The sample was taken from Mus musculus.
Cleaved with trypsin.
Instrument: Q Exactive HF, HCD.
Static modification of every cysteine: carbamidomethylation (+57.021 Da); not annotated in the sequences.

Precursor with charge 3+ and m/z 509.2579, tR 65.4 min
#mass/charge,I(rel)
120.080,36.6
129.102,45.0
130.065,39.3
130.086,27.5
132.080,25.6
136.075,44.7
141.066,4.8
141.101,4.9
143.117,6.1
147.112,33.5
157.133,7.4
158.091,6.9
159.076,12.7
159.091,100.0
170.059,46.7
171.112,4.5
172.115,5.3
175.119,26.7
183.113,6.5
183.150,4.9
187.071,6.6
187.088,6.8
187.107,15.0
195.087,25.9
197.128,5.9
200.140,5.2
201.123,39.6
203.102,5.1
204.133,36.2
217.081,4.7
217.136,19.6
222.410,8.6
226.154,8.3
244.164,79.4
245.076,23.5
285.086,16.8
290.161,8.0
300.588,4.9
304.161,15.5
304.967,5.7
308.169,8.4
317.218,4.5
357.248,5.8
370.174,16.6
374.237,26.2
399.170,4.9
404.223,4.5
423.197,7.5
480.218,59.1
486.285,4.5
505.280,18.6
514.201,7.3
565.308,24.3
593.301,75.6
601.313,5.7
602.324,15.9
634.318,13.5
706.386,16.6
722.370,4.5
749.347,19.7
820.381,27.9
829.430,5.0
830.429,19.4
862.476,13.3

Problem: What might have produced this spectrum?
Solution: HGLN(+0.98)GILADEMGLGK (very high)

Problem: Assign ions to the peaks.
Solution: 129.102 -> y(1)-H2O | 130.086 -> y(1)-NH3 | 147.112 -> y(1) | 187.107 -> y(2)-NH3 | 195.087 -> b(2) | 204.133 -> y(2) | 290.161 -> b(3)-H2O | 308.169 -> b(3) | 317.218 -> y(3) | 374.237 -> y(4) | 423.197 -> b(4) | 480.218 -> b(5) | 505.280 -> y(5) | 565.308 -> a(6) | 593.301 -> b(6) | 634.318 -> y(6) | 706.386 -> b(7) | 749.347 -> y(7) | 820.381 -> y(8)

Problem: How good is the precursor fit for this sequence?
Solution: Taking 509.2608 as the calculated m/z, the error equals -5.7 ppm.

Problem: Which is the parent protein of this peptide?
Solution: SWI/SNF-related matrix-associated actin-dependent regulator of chromatin subfamily A containing DEAD/H box 1 (Smarcad1, Q04692), residues 509 to 523.